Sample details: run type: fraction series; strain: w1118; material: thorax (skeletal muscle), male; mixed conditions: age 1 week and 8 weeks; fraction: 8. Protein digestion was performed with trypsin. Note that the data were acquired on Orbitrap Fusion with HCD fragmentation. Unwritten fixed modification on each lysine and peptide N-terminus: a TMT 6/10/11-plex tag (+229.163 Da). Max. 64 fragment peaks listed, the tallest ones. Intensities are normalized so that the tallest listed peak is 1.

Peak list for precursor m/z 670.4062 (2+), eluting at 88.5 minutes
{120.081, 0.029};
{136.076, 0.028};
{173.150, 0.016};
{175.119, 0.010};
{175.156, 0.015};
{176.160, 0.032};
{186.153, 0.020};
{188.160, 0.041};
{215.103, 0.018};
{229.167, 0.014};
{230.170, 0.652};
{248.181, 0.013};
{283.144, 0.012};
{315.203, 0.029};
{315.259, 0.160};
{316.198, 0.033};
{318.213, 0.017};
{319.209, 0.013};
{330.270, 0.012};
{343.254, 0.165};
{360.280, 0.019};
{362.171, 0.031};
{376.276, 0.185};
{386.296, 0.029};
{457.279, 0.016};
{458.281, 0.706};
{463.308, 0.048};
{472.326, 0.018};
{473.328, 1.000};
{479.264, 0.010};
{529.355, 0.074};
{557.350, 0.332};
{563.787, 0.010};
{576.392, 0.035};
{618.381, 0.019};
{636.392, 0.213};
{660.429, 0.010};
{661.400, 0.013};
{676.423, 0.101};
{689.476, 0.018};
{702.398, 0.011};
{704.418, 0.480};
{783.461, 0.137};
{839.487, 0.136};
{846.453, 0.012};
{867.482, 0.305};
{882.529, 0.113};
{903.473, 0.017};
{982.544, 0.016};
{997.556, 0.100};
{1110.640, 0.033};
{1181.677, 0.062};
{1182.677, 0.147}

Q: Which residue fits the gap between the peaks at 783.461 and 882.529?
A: The separation is 99.068, consistent with valine (V) at residue mass 99.068.

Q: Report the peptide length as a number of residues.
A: Residues: 7.

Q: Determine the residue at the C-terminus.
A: Residue: lysine (K).

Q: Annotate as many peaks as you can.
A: 376.276 -> y1, 473.328 -> y2, 636.392 -> y3, 783.461 -> y4, 882.529 -> y5, 997.556 -> y6, 343.254 -> b1, 458.281 -> b2, 557.350 -> b3, 704.418 -> b4, 867.482 -> b5, 618.381 -> y3-H2O, 315.259 -> a1, 529.355 -> a3, 676.423 -> a4, 839.487 -> a5, 661.400 -> prec-H2O++, 215.103 -> int DV, 362.171 -> int DVF, 120.081 -> immonium F, 136.076 -> immonium Y, 230.170 -> intact tag

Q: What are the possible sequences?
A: IDVFYPK
Est. probability: 99%
Competing matches: n/a

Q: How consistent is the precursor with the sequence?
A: A theoretical m/z of 670.4049 puts the error at +1.9 ppm.

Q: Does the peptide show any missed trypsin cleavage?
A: No missed cleavages.

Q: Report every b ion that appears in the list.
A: b1, b2, b3, b4 and b5.